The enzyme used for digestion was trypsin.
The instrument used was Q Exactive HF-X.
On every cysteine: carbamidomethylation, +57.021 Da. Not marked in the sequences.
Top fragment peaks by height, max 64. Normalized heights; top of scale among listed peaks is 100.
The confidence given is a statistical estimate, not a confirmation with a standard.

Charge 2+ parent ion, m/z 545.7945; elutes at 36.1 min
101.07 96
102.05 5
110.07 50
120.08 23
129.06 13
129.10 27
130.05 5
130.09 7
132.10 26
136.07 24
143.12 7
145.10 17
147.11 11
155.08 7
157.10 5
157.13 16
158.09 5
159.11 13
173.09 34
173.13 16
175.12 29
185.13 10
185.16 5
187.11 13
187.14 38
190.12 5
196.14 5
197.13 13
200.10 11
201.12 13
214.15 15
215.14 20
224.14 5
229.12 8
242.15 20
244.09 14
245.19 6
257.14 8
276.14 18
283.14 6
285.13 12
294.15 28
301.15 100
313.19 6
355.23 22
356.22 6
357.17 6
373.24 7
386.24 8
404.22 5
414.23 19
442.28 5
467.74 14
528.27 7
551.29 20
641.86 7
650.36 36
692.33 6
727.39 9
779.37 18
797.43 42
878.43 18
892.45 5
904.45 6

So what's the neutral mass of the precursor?
The neutral mass is 1089.574 Da, from (m/z − 1.00728) × 2.

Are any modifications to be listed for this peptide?
No modification to report.

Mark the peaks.
| m/z | ion |
|---|---|
| 175.12 | y1 |
| 404.22 | y4 |
| 551.29 | y5 |
| 650.36 | y6 |
| 797.43 | y7 |
| 467.74 | y8++ |
| 157.10 | b2 |
| 294.15 | b3 |
| 158.09 | y1-NH3 |
| 276.14 | b3-H2O |
| 129.10 | a2 |
| 110.07 | immonium H |
| 120.08 | immonium F |

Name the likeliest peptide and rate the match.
{"GVHFVFATGR": "confident"}

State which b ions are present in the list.
b2 and b3.

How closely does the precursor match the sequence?
From the calculated m/z, 545.7933, an error of +2.3 ppm follows.

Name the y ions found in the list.
y1, y4, y5, y6, y7 and y8.